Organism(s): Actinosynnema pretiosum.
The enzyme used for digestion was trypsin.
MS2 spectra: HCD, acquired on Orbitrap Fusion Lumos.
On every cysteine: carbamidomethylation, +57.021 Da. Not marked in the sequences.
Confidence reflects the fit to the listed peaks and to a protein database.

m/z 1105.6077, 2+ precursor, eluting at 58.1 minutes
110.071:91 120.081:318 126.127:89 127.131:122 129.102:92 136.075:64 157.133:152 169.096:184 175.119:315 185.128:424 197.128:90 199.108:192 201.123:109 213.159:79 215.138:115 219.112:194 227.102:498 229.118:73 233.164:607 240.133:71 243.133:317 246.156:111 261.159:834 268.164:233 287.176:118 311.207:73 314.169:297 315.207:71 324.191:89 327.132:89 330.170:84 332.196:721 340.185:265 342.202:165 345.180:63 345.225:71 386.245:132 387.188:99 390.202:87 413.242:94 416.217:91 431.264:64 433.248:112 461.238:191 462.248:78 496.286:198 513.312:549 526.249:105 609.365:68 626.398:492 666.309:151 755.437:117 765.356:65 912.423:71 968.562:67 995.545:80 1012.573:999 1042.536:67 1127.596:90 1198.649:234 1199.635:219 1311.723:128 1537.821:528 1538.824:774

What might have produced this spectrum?
LFALEVPEIADGTVEIPAVAR (98%)

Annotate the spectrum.
175.119  y1
246.156  y2
345.225  y3
513.312  y5
626.398  y6
755.437  y7
1127.596  y11
1311.723  y13
1537.821  y15
261.159  b2
332.196  b3
1012.573  b9
1198.649  b11
496.286  y5-NH3
609.365  y6-NH3
995.545  y10-NH3
233.164  a2
157.133  internal AL-CO
169.096  internal PA
185.128  internal AL
197.128  internal VP
199.108  internal PE-CO
201.123  internal TV
215.138  internal LE-CO
219.112  internal FA
227.102  internal PE
229.118  internal EV
243.133  internal LE
268.164  internal PAV
314.169  internal ALE
324.191  internal LEV-H2O
340.185  internal PEI
342.202  internal LEV
387.188  internal GTVE
413.242  internal ALEV
461.238  internal FALE
526.249  internal PEIAD
120.081  immonium F
1538.824  y15 13C

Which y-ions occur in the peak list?
y1, y2, y3, y5, y6, y7, y11, y13 and y15.

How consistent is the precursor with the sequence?
Theoretical m/z 1105.6070; mass error +0.6 ppm.